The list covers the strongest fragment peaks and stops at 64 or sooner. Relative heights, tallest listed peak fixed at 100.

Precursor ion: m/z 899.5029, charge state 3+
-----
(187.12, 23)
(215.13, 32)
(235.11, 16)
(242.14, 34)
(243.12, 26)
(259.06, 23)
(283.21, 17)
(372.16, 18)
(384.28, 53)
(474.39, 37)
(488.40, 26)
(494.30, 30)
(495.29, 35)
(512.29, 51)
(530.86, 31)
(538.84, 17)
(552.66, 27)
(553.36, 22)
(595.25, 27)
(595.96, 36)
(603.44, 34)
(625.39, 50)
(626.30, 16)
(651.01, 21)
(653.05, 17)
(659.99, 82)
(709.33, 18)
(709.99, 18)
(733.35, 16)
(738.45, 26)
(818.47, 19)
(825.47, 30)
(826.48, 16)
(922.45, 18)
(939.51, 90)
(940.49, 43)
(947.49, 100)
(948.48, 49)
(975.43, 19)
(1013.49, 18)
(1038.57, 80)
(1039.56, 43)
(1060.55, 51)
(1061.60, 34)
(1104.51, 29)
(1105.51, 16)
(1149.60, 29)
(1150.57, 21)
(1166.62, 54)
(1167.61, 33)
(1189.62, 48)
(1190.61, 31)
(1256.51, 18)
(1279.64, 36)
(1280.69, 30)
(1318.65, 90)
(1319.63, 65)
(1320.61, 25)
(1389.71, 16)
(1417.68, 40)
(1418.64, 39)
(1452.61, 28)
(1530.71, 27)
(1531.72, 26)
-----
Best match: LTPR(+10)PTAAELEEVLQVNSLIQTQK(+8)
ID confidence: near certain
PTMs: a heavy SILAC label on R4 and a heavy SILAC label on K24; Formula: C105[13C]12H200N26[15N]6O39; Theoretical neutral mass: 2695.4875 Da; Protein match: Extended synaptotagmin-1 (ESYT1, Q9BSJ8); Location: 768-791; Species: Homo sapiens; Observed mass: 2695.487 Da; Order not shown by the fragments: L1-T2, P3-A7, Q23-K24
Marked peaks: 187.12 (a2) | 215.13 (b2) | 283.21 (y2) | 384.28 (y3) | 474.39 (b9++) | 494.30 (y4-H2O) | 495.29 (y4-NH3) | 512.29 (y4) | 530.86 (b10++) | 595.25 (b11++) | 625.39 (y5) | 626.30 (y5 isotope) | 651.01 (b12-H2O++) | 659.99 (b12++) | 709.33 (b13++) | 738.45 (y6) | 818.47 (b8) | 825.47 (y7) | 826.48 (y7 isotope) | 922.45 (y8-NH3) | 939.51 (y8) | 940.49 (y8 isotope) | 947.49 (b9) | 948.48 (b9 isotope) | 975.43 (y17++) | 1038.57 (y9) | 1039.56 (y9 isotope) | 1060.55 (b10) | 1149.60 (y10-NH3) | 1150.57 (y10-NH3 isotope) | 1166.62 (y10) | 1167.61 (y10 isotope) | 1189.62 (b11) | 1190.61 (b11 isotope) | 1279.64 (y11) | 1280.69 (y11 isotope) | 1318.65 (b12) | 1319.63 (b12 isotope) | 1417.68 (b13) | 1418.64 (b13 isotope) | 1530.71 (b14) | 1531.72 (b14 isotope)

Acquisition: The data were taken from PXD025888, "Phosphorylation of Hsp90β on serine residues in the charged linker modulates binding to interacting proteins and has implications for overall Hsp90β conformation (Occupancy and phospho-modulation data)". Organism(s): Homo sapiens. Mass spectrometer: Orbitrap Fusion. The fragment scans are low resolution (about ±0.5 m/z).